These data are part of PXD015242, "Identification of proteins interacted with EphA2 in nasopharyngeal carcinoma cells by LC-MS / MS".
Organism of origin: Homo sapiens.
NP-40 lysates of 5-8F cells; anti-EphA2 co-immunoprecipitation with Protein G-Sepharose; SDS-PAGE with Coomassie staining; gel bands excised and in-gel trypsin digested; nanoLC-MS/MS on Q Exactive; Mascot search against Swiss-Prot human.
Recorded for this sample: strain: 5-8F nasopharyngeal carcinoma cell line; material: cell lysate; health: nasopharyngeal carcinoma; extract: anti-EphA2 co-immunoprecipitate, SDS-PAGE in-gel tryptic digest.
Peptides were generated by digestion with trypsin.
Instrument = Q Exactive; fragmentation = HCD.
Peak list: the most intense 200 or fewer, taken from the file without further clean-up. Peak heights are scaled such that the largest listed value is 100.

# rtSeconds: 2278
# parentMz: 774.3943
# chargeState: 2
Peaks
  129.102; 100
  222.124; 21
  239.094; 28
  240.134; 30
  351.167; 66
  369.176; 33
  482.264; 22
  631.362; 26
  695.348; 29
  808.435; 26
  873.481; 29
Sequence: [Gln->pyro-Glu]-QKELEEIYM[Oxidation]LPR
Conf.: 90%
PTMs: cyclisation to pyroglutamate on the N-terminus and oxidation on M9
Monoisotopic mass: 1546.7701 Da
Mass error: +2.5 ppm
Explained intensity: 62%
Bond coverage: 5 of 11
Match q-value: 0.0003
Peak annotations: 222.124 (b2-H2O+) | 240.134 (b2+) | 351.167 (b3-H2O+) | 369.176 (b3+) | 482.264 (b4+) | 695.348 (y5+) | 808.435 (y6+) | 873.481 (y7-CH4SO+)